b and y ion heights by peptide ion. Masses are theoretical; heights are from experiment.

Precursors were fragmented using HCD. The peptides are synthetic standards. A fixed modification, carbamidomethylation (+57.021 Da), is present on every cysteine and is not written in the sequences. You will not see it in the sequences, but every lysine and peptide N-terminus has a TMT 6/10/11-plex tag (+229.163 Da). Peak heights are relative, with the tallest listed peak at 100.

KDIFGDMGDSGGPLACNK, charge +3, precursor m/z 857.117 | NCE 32
-----
[294.218,1] [b1²⁺],
[325.678,2] [y3²⁺],
[351.731,44] [b2²⁺],
[361.197,2] [y4²⁺],
[376.276,19] [y1],
[408.273,11] [b3²⁺],
[466.265,35] [y6²⁺],
[481.807,12] [b4²⁺],
[490.319,26] [y2],
[494.776,9] [y7²⁺],
[510.318,6] [b5²⁺],
[523.287,3] [y8²⁺],
[566.803,2] [y9²⁺],
[567.832,100] [b6²⁺],
[587.428,4] [b1],
[633.352,19] [b7²⁺],
[650.349,63] [y3],
[661.863,12] [b8²⁺],
[702.455,11] [b2],
[718.347,2] [y12²⁺],
[719.376,77] [b9²⁺],
[721.386,57] [y4],
[762.892,19] [b10²⁺],
[791.403,19] [b11²⁺],
[815.539,4] [b3],
[819.914,62] [b12²⁺],
[834.471,10] [y5],
[868.440,15] [b13²⁺],
[924.982,28] [b14²⁺],
[931.523,24] [y6],
[960.500,8] [b15²⁺],
[988.545,10] [y7],
[1019.629,2] [b5],
[1040.516,2] [b16²⁺],
[1045.566,10] [y8],
[1097.537,2] [b17²⁺],
[1132.598,17] [y9],
[1134.656,11] [b6],
[1247.625,2] [y10],
[1265.696,2] [b7],
[1304.647,5] [y11],
[1322.718,2] [b8],
[1435.687,6] [y12],
[1437.745,5] [b9],
[1607.735,1] [y14],
[1638.820,3] [b12]
-----

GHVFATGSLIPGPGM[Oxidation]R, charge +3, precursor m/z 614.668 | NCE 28
-----
[175.119,6] [y1],
[238.618,2] [y4²⁺],
[262.163,2] [b3²⁺],
[315.655,42] [y6²⁺],
[335.697,7] [b4²⁺],
[371.216,13] [b5²⁺],
[372.197,4] [y7²⁺],
[421.740,7] [b6²⁺],
[424.251,5] [b2],
[450.250,11] [b7²⁺],
[476.229,5] [y4],
[493.766,43] [b8²⁺],
[523.319,8] [b3],
[533.250,6] [y5],
[550.309,17] [b9²⁺],
[586.808,2] [y12²⁺],
[606.851,7] [b10²⁺],
[630.303,100] [y6],
[670.387,5] [b4],
[741.424,4] [b5],
[743.387,8] [y7],
[842.472,4] [b6],
[856.471,2] [y8],
[899.494,2] [b7],
[986.526,3] [b8],
[1000.524,3] [y10],
[1099.610,4] [b9],
[1212.694,4] [b10]
-----

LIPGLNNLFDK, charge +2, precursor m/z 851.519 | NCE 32
-----
[343.254,54] [b1],
[376.276,38] [y1],
[456.338,100] [b2],
[491.303,7] [y2],
[610.413,2] [b4],
[623.853,20] [y9²⁺],
[638.371,8] [y3],
[680.395,8] [y10²⁺],
[723.497,3] [b5],
[751.455,3] [y4],
[837.540,2] [b6],
[865.498,3] [y5],
[951.582,2] [b7],
[979.541,4] [y6],
[1064.667,1] [b8],
[1092.625,1] [y7],
[1149.646,2] [y8],
[1211.735,1] [b9],
[1246.699,45] [y9],
[1326.762,6] [b10],
[1359.783,5] [y10]
-----

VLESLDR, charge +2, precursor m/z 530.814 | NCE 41
-----
[175.119,100] [y1],
[290.146,5] [y2],
[329.239,31] [b1],
[403.230,2] [y3],
[442.323,20] [b2],
[490.262,21] [y4],
[571.365,37] [b3],
[619.305,6] [y5],
[658.397,32] [b4],
[732.389,17] [y6],
[771.481,4] [b5],
[886.508,17] [b6]
-----

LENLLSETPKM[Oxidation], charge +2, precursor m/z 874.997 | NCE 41
-----
[166.053,3] [y1],
[343.254,48] [b1],
[472.297,55] [b2],
[586.340,100] [b3],
[620.364,13] [y3],
[699.424,84] [b4],
[721.412,4] [y4],
[792.474,8] [b10²⁺],
[812.508,70] [b5],
[899.540,42] [b6],
[937.486,2] [y6],
[1028.583,45] [b7],
[1050.570,3] [y7],
[1129.630,34] [b8],
[1226.683,2] [b9]
-----

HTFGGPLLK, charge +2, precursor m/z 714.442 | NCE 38
-----
[365.198,4] [b5²⁺],
[367.229,99] [b1],
[376.276,100] [y1],
[413.724,2] [b6²⁺],
[468.277,45] [b2],
[489.360,37] [y2],
[602.444,4] [y3],
[615.345,21] [b3],
[672.367,21] [b4],
[699.497,43] [y4],
[729.388,32] [b5],
[756.518,29] [y5],
[813.540,53] [y6],
[826.441,4] [b6],
[939.525,19] [b7],
[960.608,38] [y7],
[1052.609,15] [b8],
[1061.656,49] [y8]
-----